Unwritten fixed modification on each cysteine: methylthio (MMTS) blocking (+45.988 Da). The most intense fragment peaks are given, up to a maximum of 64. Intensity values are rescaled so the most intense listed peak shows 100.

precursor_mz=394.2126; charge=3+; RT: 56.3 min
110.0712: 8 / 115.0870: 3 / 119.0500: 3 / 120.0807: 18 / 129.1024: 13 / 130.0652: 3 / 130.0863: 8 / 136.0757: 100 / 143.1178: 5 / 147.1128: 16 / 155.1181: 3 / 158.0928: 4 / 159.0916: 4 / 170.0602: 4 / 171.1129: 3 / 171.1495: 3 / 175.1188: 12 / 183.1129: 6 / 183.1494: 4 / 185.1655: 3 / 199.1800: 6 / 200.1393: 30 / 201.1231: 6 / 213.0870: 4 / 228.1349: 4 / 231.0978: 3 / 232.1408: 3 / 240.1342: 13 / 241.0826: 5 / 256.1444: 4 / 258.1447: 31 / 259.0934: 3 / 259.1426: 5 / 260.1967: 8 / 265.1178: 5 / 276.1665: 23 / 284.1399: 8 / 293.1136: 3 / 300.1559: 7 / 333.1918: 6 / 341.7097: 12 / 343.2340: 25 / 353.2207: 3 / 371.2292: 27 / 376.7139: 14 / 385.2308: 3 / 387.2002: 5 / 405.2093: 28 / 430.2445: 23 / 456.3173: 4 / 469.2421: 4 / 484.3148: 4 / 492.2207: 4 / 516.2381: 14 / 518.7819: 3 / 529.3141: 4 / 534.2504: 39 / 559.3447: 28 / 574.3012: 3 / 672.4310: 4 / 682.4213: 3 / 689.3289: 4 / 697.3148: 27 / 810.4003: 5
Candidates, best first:
- ISGLIYEETR, probability 99%
Modified residues: none | Chemical formula: C52H85N13O18 | Error: +2.0 ppm | Backbone bonds with an ion: 8 of 9 | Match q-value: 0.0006 | Species: Rattus norvegicus | Stretches of unproven order: I1-S2
Labelled peaks:
ion	m/z
y1	175.1188
y2	276.1665
y3	405.2093
y4	534.2504
y5	697.3148
y6	810.4003
b2	201.1231
b3	258.1447
b4	371.2292
b5	484.3148
y1-17	158.0928
y2-17	259.1426
y3-18	387.2002
y4-18	516.2381
b2-18	183.1129
b3-18	240.1342
b4-18	353.2207
a4	343.2340
a5	456.3173
int(GL-28)	143.1178
int(GL)	171.1129
int(ET-18)	213.0870
int(ET)	231.0978
int(EE-18)	241.0826
int(EE)	259.0934
int(YE-28)	265.1178
int(YE)	293.1136
imm Y	136.0757

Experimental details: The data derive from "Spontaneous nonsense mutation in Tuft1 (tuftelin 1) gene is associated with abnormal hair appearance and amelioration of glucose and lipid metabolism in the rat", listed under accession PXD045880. The sample originates from Rattus norvegicus. Digestion enzyme: trypsin. Instrument = Orbitrap Exploris 480; fragmentation = HCD.